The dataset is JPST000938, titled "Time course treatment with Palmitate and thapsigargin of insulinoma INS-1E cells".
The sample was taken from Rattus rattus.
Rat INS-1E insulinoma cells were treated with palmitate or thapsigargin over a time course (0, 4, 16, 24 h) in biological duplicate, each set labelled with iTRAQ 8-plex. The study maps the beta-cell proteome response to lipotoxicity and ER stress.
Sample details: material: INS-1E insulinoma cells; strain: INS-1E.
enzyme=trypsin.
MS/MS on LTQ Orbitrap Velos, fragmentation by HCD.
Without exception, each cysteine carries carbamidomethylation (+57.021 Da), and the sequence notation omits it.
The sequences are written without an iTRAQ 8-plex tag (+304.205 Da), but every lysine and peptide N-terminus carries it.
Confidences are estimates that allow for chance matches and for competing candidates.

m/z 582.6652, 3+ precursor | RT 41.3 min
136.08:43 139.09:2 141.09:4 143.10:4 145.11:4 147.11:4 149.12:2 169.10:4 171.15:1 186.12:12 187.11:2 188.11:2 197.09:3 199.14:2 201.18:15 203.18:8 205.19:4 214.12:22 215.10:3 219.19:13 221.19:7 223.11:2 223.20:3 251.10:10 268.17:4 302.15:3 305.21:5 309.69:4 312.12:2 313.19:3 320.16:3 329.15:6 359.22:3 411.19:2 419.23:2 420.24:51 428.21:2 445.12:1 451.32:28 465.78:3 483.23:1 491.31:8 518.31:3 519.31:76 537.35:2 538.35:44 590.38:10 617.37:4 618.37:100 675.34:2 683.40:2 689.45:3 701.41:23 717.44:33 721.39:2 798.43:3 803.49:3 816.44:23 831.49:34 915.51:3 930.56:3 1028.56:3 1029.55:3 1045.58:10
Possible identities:
1) DVVVNVDYSK | secure
PTMs: only the fixed ones
Formula: C64[13C]14H128N18[15N]2O24
Monoisotopic mass: 1744.9821 Da
Precursor error: -4.8 ppm
Share of listed intensity explained: 82%
Bonds covered: 9 of 9
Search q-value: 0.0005
Order not fixed by the main ion series: none
Peaks accounted for:
136.08 43 Imm-Y
139.09 2 ?
141.09 4 ?
143.10 4 ?
145.11 4 ?
147.11 4 ?
149.12 2 ?
169.10 4 ?
171.15 1 VV-CO internal
186.12 12 VN-CO internal
187.11 2 VD-CO internal
188.11 2 ?
197.09 3 ?
199.14 2 VV internal
201.18 15 ?
203.18 8 ?
205.19 4 ?
214.12 22 VN internal
215.10 3 VD internal
219.19 13 ?
221.19 7 ?
223.11 2 YS-CO internal
223.20 3 ?
251.10 10 YS internal
268.17 4 ?
302.15 3 ?
305.21 5 cleaved tag
309.69 4 ?
312.12 2 ?
313.19 3 VVN internal
320.16 3 ?
329.15 6 NVD internal
359.22 3 ?
411.19 2 ?
419.23 2 ?
420.24 51 b1
428.21 2 VNVD internal
445.12 1 ?
451.32 28 y1
465.78 3 ?
483.23 1 ?
491.31 8 a2
518.31 3 ?
519.31 76 b2
537.35 2 ?
538.35 44 y2
590.38 10 a3
617.37 4 ?
618.37 100 b3
675.34 2 ?
683.40 2 y3-H2O
689.45 3 a4
701.41 23 y3
717.44 33 b4
721.39 2 ?
798.43 3 y4-H2O
803.49 3 a5
816.44 23 y4
831.49 34 b5
915.51 3 y5
930.56 3 b6
1028.56 3 b7-NH3
1029.55 3 y6
1045.58 10 b7